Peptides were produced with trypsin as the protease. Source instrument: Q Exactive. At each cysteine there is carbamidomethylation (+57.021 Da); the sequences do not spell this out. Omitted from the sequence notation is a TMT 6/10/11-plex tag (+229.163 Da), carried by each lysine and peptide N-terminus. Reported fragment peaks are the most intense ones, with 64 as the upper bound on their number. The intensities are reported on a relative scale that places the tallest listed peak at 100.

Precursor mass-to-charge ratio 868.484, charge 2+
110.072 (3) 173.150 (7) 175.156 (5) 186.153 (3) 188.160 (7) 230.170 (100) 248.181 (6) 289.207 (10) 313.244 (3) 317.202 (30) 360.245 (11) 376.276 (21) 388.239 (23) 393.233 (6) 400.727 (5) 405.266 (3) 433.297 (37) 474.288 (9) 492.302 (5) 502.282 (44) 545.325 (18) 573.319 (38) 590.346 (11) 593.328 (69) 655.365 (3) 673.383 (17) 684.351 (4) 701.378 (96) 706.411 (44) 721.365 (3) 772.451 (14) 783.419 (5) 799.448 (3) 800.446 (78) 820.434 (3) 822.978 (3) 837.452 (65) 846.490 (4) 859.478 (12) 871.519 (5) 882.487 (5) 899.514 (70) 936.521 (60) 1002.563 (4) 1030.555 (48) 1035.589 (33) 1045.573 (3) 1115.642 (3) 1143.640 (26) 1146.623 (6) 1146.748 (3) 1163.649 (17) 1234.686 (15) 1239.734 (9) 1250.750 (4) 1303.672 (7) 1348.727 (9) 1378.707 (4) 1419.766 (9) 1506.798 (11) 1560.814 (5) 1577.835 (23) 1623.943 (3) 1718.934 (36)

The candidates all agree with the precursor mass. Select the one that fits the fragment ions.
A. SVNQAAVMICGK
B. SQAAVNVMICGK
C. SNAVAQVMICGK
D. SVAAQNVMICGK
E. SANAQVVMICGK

Select E (SANAQVVMICGK). Matches among the b and y ions: 13 for A, 13 for B, 15 for C, 13 for D and 21 for E.

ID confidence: secure
Peak identities: 376.276: y1 | 433.297: y2 | 593.328: y3 | 706.411: y4 | 837.452: y5 | 936.521: y6 | 1035.589: y7 | 1163.649: y8 | 1234.686: y9 | 1348.727: y10 | 1419.766: y11 | 317.202: b1 | 388.239: b2 | 502.282: b3 | 573.319: b4 | 701.378: b5 | 800.446: b6 | 899.514: b7 | 1030.555: b8 | 1143.640: b9 | 1303.672: b10 | 1146.623: y8-NH3 | 684.351: b5-NH3 | 783.419: b6-NH3 | 882.487: b7-NH3 | 289.207: a1 | 360.245: a2 | 474.288: a3 | 545.325: a4 | 673.383: a5 | 772.451: a6 | 871.519: a7 | 1002.563: a8 | 1115.642: a9 | 859.478: precursor-H2O++ | 230.170: tag ion